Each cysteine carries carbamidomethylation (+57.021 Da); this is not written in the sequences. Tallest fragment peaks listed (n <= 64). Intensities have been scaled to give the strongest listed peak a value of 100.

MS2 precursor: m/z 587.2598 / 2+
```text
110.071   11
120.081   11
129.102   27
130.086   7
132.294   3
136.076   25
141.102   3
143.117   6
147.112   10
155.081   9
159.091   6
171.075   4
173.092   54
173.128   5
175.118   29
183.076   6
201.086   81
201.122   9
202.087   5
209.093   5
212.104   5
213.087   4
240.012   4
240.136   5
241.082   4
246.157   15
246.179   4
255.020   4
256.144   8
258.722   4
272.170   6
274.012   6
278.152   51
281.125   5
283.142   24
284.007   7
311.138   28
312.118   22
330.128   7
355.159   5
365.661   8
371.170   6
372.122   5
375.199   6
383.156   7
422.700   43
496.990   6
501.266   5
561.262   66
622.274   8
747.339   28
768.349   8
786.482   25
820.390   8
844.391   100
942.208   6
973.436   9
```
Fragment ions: y(1) +R (175.118); y(2) +A (246.157); y(3) +E (375.199); y(5) +GE (561.262); y(6) +W (747.339); y(7) +P (844.391); y(7)^2 (422.700); y(8) +E (973.436); b(2) +AE (201.086); b(3) +E (330.128); y(6)-17^2 (365.661); b(2)-18 (183.076); b(3)-18 (312.118); a(2) (173.092); immonium W (159.091)
First choice: AEEPWGEEAR (confident)
PTMs: none; Monoisotopic mass: 1172.5098 Da; Mass error: -4.1 ppm; Explained intensity: 55%; Bonds covered: 7 of 9; Measured neutral mass: 1172.505 Da; Order not shown by the fragments: A1-E2, G6-E7

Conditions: The specimen is from Homo sapiens. These are HCD spectra.